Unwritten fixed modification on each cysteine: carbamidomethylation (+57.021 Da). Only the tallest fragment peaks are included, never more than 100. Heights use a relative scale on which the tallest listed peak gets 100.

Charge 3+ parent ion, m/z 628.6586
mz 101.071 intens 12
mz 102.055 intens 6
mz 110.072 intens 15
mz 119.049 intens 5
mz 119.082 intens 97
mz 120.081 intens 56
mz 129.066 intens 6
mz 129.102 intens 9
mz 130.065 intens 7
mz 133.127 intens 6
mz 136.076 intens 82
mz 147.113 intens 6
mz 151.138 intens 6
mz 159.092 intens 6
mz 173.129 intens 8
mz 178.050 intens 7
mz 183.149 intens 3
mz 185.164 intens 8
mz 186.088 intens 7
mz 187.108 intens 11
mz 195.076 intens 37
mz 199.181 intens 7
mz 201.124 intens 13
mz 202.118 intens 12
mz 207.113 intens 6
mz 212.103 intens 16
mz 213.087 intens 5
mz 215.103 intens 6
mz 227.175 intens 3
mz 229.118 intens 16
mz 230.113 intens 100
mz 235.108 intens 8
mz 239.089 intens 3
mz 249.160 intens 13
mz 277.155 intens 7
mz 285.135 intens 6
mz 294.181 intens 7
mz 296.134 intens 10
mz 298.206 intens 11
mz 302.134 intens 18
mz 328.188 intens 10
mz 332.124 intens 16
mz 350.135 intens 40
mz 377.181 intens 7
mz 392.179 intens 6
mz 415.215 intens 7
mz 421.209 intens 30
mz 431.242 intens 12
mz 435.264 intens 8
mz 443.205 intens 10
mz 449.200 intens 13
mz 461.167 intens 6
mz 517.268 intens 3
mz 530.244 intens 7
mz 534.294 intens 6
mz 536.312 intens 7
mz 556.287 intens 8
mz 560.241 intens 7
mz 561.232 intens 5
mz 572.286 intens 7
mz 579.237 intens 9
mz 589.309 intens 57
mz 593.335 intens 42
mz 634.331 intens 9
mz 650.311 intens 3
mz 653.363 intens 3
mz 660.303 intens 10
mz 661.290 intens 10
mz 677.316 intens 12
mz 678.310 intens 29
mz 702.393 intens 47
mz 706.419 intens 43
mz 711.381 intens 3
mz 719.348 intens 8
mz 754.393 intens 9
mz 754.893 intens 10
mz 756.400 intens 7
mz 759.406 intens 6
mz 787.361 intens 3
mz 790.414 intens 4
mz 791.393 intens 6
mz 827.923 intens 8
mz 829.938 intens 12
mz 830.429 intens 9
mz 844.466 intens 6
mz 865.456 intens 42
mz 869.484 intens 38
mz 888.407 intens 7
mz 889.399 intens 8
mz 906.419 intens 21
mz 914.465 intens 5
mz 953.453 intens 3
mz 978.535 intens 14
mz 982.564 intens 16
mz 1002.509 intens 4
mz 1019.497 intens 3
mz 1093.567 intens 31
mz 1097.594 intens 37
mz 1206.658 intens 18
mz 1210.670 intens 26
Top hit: TQFSDVLDLYLGTHFK (99%)
Theoretical neutral mass: 1882.9465 Da
Error: +4.0 ppm
Explained intensity: 58%
Cleavages seen: 12 of 15
Protein match: Sacsin (SACS, Q9NZJ4)
Protein positions: 2676-2691
Protein's organism: Homo sapiens
Observed mass: 1882.954 Da
Order not shown by the fragments: T1-Q2, S4-D5, G12-T13
Marked peaks: 230.11 [b2], 136.08 [immonium Y], 589.31 [y5], 120.08 [immonium F], 702.39 [y6], 865.46 [y7], 350.14 [internal FSD], 1093.57 [y9], 678.31 [b6], 906.42 [b8], 302.13 [internal SDV], 1206.66 [y10], 212.10 [b2-18], 229.12 [internal LD], 332.12 [internal FSD-18], 110.07 [immonium H], 978.54 [y8], 449.20 [internal FSDV], 201.12 [internal LD-28], 431.24 [y3], 101.07 [immonium Q], 202.12 [a2], 187.11 [internal DV-28], 443.21 [internal GTHF], 754.89 [y13^2 M+1], 660.30 [b6-18], 296.13 [internal GTH], 328.19 [internal DVL], 579.24 [b5], 754.39 [y13^2], 129.10 [y1-18], 235.11 [internal FS], 827.92 [y14^2], 889.40 [b8-17], 294.18 [y2], 415.22 [internal SDVL], 277.16 [y2-17], 888.41 [b8-18], 572.29 [y5-17], 377.18 [b3], 215.10 [internal DV], 285.14 [internal HF], 147.11 [y1], 392.18 [internal DLY], 791.39 [b7], 207.11 [internal FS-28], 213.09 [b2-17], 561.23 [b5-18], 653.36 [y11^2], 1019.50 [b9], 650.31 [a6]

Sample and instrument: The sample originates from Homo sapiens. Conditions of this sample: extract: whole proteome; method: triplex SILAC (light/medium/heavy), basic reversed-phase fractionation, Q Exactive; silac mix: light DMSO, medium lenalidomide 1 uM, heavy lenalidomide 10 uM; fraction: 06. Protease: trypsin. The fragmentation method was HCD.